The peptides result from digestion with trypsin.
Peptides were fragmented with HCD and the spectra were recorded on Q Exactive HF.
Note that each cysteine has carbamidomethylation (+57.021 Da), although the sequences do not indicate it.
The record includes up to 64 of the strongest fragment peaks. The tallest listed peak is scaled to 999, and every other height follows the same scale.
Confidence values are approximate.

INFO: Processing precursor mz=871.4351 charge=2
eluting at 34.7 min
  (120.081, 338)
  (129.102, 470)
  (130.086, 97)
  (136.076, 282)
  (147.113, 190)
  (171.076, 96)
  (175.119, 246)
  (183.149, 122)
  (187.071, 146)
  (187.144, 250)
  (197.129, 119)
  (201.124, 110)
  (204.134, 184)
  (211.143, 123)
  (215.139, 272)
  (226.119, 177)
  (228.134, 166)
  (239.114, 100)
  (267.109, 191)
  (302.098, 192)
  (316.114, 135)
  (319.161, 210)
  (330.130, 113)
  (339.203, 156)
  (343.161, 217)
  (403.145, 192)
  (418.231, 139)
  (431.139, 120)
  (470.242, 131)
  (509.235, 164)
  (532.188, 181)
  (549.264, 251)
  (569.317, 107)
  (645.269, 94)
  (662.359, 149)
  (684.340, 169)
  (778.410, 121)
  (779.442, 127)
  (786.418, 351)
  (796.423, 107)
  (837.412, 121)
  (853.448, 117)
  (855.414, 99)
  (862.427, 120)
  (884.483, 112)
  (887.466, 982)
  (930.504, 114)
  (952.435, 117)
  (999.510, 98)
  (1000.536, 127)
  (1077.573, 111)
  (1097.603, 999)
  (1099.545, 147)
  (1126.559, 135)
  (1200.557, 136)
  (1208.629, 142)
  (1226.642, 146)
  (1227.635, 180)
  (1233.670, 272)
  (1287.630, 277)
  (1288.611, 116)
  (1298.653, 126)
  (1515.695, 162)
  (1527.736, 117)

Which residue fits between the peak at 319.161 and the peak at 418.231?
The gap equals 99.070 and corresponds to valine (V), which has a residue mass of 99.068.

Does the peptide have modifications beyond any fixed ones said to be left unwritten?
No reportable modification.

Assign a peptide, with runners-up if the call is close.
  ITDGEEPLPQIMVDGK, very strong, 99%

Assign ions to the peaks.
y1 (147.113), y2 (204.134), y3 (319.161), y4 (418.231), y6 (662.359), y8 (887.466), y10 (1097.603), y11 (1226.642), y14 (1527.736), b2 (215.139), b6 (645.269), b8 (855.414), y1-H2O (129.102), y1-NH3 (130.086), y11-H2O (1208.629), b2-H2O (197.129), a2 (187.144), p-H2O(2+) (862.427), int(DGE) (302.098), int(GEE) (316.114), int(LPQ) (339.203), int(TDGE) (403.145), int(DGEE) (431.139), int(PQIM) (470.242), int(PQIMVD) (684.340), y11 isotope (1227.635)

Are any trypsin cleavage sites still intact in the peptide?
None present.

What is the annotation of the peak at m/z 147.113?
Ion: y1. m/z: 147.113. Corresponds to the last residue (K), charge 1+.